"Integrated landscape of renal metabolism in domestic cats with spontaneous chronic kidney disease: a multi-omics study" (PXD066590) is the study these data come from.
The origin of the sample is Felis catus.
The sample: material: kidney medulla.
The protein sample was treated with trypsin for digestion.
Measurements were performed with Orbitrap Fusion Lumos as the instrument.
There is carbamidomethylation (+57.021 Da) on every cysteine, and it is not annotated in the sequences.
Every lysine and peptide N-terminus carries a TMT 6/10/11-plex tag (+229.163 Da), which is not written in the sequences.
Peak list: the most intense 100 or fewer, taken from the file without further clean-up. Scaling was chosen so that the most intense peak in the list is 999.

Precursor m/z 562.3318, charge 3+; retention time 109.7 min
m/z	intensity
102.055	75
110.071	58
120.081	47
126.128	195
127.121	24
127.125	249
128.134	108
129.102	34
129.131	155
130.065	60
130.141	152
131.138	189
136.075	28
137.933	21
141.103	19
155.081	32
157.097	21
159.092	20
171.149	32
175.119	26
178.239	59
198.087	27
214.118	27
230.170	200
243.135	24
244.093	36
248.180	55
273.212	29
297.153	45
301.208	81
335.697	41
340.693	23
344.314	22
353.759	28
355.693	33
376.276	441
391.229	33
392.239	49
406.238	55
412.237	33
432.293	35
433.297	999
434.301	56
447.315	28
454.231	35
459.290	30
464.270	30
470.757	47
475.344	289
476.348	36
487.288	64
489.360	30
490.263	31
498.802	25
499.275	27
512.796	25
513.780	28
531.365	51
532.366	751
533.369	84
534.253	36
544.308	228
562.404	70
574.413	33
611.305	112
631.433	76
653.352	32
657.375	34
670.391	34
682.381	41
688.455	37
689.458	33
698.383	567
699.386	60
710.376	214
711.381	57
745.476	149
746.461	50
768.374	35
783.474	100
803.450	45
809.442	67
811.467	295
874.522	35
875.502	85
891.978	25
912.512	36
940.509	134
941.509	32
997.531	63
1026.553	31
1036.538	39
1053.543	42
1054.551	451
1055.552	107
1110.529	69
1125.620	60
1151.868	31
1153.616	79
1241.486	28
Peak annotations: 376.276: y(1) | 433.297: y(2) | 532.366: y(3) | 631.433: y(4) | 688.455: y(5) | 745.476: y(6) | 874.522: y(7) | 301.208: b(1) | 487.288: b(2) | 544.308: b(3) | 698.383: b(5) | 811.467: b(6) | 940.509: b(7) | 997.531: b(8) | 1054.551: b(9) | 1153.616: b(10) | 1036.538: b(9)-H2O | 273.212: a(1) | 459.290: a(2) | 670.391: a(5) | 783.474: a(6) | 912.512: a(7) | 1026.553: a(9) | 1125.620: a(10) | 129.102: int. GV-CO | 155.081: int. GP | 157.097: int. GV | 214.118: int. GGV | 243.135: int. LE | 244.093: int. EGG | 454.231: int. PGLEG | 102.055: imm. E | 159.092: imm. W | 230.170: whole tag | 126.128: reporter ion | 127.121: reporter ion | 127.125: reporter ion | 128.134: reporter ion | 129.131: reporter ion | 130.141: reporter ion | 131.138: reporter ion | 434.301: y(2) isotope | 533.369: y(3) isotope | 689.458: y(5) isotope | 699.386: b(5) isotope | 941.509: b(7) isotope | 1055.552: b(9) isotope
Possible identities:
* AWGPGLEGGVVGK 99%
Mods: only the fixed ones; Elemental formula: C72[13C]8H127N17[15N]2O20; Monoisotopic mass: 1683.9714 Da; Precursor error: +1.3 ppm; Matched intensity: 72%; Cleavages seen: 11 of 12; Source protein: Calponin-homology (CH) domain-containing protein (FLNA, A0ABI7VSR4); Neutral mass: 1683.974 Da; Stretches of unproven order: P4-G5